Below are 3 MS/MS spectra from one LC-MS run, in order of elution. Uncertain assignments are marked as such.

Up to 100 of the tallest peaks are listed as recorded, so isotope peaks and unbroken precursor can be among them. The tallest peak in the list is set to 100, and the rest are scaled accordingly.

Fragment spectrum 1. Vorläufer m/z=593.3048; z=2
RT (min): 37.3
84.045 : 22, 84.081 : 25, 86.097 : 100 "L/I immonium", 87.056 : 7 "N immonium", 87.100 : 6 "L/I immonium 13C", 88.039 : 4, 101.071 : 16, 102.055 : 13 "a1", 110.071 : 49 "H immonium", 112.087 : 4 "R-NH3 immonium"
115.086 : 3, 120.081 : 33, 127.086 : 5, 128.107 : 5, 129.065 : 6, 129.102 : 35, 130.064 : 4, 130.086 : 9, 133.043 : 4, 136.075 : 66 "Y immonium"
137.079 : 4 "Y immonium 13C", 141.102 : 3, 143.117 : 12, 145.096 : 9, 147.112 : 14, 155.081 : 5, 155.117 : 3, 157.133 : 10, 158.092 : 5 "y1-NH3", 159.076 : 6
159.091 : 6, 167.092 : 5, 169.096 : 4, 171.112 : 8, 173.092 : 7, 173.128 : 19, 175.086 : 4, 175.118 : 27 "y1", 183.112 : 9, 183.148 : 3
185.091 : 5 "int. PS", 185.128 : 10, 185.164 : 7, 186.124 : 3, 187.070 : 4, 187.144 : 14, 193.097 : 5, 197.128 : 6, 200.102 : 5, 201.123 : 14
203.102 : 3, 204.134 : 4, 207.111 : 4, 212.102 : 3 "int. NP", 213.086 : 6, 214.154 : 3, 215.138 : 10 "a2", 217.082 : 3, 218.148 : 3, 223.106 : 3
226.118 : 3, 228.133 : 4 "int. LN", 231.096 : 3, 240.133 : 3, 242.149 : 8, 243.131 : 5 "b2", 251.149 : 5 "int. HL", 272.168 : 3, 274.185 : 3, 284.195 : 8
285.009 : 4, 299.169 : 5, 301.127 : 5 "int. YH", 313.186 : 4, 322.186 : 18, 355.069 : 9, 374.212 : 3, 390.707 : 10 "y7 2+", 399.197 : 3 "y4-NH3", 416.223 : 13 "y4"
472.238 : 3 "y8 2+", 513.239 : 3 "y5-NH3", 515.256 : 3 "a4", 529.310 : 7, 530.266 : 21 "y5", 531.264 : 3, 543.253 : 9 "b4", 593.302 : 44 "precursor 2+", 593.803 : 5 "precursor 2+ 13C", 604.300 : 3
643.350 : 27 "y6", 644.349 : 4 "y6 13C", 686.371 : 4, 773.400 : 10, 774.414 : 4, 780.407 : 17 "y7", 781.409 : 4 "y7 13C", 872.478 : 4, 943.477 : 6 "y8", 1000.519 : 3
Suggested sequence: [Formyl]-TIYHLNPSGR
Conf.: more likely than not
Other contenders: T[Formyl]IYHLNPSGR, less likely
Observed mass: 1184.595 Da

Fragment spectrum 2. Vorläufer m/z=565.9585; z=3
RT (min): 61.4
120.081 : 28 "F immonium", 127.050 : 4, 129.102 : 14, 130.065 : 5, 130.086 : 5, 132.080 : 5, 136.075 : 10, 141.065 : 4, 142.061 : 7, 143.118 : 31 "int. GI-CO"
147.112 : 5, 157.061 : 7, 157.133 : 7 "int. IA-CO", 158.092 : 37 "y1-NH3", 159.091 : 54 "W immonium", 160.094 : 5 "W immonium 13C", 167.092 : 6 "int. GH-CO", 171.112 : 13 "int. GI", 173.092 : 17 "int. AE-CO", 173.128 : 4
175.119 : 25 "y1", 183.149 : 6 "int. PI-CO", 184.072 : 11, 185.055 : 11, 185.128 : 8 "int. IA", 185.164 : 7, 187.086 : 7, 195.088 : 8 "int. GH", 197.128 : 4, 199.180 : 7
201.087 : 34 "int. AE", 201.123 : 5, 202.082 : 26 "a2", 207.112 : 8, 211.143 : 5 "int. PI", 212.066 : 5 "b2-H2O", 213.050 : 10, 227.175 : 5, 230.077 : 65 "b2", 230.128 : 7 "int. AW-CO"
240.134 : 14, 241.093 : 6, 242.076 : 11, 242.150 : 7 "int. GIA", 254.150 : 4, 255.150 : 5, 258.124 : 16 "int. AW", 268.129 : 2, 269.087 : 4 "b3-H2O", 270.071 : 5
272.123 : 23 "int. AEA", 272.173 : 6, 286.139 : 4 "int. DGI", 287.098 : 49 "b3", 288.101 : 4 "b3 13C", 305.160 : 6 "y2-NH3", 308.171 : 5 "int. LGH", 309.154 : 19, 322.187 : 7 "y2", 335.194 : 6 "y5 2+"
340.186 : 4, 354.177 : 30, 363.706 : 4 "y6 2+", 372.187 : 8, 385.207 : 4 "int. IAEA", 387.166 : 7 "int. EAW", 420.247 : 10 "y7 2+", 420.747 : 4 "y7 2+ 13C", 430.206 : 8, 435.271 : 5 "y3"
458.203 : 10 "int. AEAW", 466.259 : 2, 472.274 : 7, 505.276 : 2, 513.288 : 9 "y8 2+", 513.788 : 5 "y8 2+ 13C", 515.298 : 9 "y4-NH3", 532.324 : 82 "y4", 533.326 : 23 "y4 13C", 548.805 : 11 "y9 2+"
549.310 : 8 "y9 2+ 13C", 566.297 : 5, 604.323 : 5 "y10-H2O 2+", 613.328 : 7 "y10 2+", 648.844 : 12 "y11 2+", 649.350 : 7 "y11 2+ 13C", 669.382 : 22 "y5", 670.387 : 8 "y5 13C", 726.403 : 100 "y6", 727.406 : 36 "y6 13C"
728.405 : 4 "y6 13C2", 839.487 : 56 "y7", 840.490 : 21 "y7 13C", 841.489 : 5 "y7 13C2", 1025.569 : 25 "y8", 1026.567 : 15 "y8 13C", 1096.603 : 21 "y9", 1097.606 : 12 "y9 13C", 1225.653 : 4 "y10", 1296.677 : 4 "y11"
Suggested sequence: [Carbamidomethyl]-GDGIAEAWLGHPIFR
Conf.: less likely
Other contenders: GD[Carbamidomethyl]GIAEAWLGHPIFR, less likely
Observed mass: 1694.854 Da

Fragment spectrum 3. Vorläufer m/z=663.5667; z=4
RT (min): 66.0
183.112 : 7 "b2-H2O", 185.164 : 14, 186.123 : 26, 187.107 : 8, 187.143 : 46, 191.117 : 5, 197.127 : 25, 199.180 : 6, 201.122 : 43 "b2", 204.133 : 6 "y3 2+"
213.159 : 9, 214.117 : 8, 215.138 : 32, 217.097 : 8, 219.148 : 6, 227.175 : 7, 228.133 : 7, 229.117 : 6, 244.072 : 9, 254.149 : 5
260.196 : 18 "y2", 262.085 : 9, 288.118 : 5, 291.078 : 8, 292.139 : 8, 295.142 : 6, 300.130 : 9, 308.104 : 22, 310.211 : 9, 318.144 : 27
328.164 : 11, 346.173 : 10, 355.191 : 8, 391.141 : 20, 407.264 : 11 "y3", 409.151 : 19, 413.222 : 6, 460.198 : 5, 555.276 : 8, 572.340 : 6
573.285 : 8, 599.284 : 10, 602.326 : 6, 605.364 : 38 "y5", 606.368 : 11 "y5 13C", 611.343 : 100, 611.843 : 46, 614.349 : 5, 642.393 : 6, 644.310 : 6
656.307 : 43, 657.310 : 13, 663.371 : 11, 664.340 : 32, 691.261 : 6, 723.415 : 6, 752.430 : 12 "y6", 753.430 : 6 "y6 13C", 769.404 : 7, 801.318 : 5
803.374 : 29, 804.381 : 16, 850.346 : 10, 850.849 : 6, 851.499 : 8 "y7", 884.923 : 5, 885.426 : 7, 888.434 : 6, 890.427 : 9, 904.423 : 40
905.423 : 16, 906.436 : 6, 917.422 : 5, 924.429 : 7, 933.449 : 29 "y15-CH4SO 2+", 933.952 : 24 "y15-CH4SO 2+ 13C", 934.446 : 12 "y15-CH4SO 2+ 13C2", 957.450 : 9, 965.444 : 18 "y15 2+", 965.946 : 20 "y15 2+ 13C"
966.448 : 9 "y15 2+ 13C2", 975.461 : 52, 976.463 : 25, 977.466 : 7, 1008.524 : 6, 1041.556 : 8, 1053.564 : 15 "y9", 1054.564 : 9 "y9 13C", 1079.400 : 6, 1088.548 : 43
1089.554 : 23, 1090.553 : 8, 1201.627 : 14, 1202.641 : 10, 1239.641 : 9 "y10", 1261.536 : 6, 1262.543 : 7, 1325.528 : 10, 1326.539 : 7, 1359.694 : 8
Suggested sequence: TVFC[Carbamidomethyl]TIPHM[Oxidation]DH[Carbamidomethyl]WSDVFPTFLK
Conf.: less likely
Other contenders: TVFC[Carbamidomethyl]TIPH[Carbamidomethyl]M[Oxidation]DHWSDVFPTFLK, less likely; TVFC[Carbamidomethyl]TIPHM[Oxidation]D[Carbamidomethyl]HWSDVFPTFLK, less likely; TVFC[Carbamidomethyl]TIPH[Carbamidomethyl]MDH[Oxidation]WSDVFPTFLK, less likely
Observed mass: 2650.238 Da

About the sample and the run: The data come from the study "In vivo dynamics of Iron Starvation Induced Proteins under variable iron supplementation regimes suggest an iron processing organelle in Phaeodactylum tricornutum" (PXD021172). The sample material stems from Phaeodactylum tricornutum. Sample conditions: material: cells. The peptides come from proteins digested with trypsin. Instrument | Q Exactive Plus.